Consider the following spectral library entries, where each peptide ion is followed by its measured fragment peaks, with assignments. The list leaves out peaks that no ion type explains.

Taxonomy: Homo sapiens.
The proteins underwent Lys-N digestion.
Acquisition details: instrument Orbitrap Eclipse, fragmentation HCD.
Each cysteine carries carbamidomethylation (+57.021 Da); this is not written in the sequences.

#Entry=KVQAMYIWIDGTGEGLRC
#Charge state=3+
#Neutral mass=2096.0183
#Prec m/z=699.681
|| m/z (Th) || norm. int. || ion ||
|| 159.09 || 100 || Imm-W ||
|| 964.41 || 92 || y9 ||
|| 834.45 || 71 || b7 ||
|| 136.08 || 55 || Imm-Y ||
|| 691.32 || 54 || y6 ||
|| 849.39 || 51 || y8 ||
|| 721.38 || 48 || b6 ||
|| 1020.53 || 33 || b8 ||
|| 505.25 || 29 || y4 ||
|| 946.41 || 28 || y9-H2O ||
|| 1077.50 || 22 || y10 ||
|| 634.30 || 17 || y5 ||
|| 792.37 || 12 || y7 ||
|| 947.39 || 12 || y9-NH3 ||
|| 558.30 || 12 || b5 ||
|| 133.04 || 12 || Imm-C(cam) ||
|| 335.15 || 10 || y2 ||
|| 695.35 || 9 || b12-NH3 2+ ||
Probability correct: 0.99